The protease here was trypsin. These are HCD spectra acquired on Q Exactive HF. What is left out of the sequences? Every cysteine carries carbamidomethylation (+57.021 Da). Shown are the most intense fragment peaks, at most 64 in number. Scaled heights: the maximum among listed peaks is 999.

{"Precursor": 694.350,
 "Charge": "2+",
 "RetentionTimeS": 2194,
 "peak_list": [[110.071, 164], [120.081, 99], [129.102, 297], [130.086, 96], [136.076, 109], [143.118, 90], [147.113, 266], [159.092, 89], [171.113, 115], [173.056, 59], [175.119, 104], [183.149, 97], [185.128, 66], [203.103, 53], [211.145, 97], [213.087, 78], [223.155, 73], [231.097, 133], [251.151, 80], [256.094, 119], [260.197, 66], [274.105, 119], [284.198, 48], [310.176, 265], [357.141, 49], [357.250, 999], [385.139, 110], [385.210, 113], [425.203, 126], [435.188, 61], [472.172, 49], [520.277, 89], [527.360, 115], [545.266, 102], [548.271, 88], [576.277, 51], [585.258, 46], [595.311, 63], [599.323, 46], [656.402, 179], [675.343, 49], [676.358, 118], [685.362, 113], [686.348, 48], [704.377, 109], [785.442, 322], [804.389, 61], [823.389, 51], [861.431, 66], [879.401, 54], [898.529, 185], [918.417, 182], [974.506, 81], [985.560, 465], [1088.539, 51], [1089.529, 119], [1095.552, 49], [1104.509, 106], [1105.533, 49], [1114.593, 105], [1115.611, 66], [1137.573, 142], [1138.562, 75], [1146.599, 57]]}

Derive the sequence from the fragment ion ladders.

With a charge of 2+, the precursor at m/z 694.350 amounts to 1386.685 Da as a neutral molecule.

y series from the C-terminal end, starting value H2O + H+ (19.018):
y1 147.113: +128.095 = K
y2 260.197: +113.084 = L/I
y3 357.250: +97.053 = P
y5 527.360: +170.110 = a gap that could be A + V, or G + L/I
y6 656.402: +129.042 = E
y7 785.442: +129.040 = E
y8 898.529: +113.087 = L/I
y9 985.560: +87.031 = S
y10 1114.593: +129.033 = E
Gap from the last y ion to MH+: 273.10 = a gap that could be C(+57.02) + L/I, or S + W

b series (read from the N-terminus; start 1.007, a proton):
b2 173.056: +172.049 = a gap that could be D + G
b3 274.105: +101.049 = T

Together the steps give <gap 172.049>TESLEE<gap 170.110>PLK, with each open stretch written as its mass. Mass does not tell L from I, so L stands for either.

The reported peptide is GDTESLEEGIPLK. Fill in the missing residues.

GD weighs 172.048, for the gap of 172.049.
GI weighs 170.106, for the gap of 170.110.
The whole peptide comes to 1386.688 Da, against 1386.685 measured.

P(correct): 99%
Fragment assignments:
147.113,y1
260.197,y2
357.250,y3
527.360,y5
656.402,y6
785.442,y7
898.529,y8
985.560,y9
1114.593,y10
173.056,b2
274.105,b3
129.102,y1-18
130.086,y1-17
599.323,y11-18^2+
256.094,b3-18
385.139,b4-18
472.172,b5-18
585.258,b6-18
143.118,internal GI-28
171.113,internal GI
183.149,internal IP-28
203.103,internal TE-28
211.145,internal IP
213.087,internal TE-18
231.097,internal TE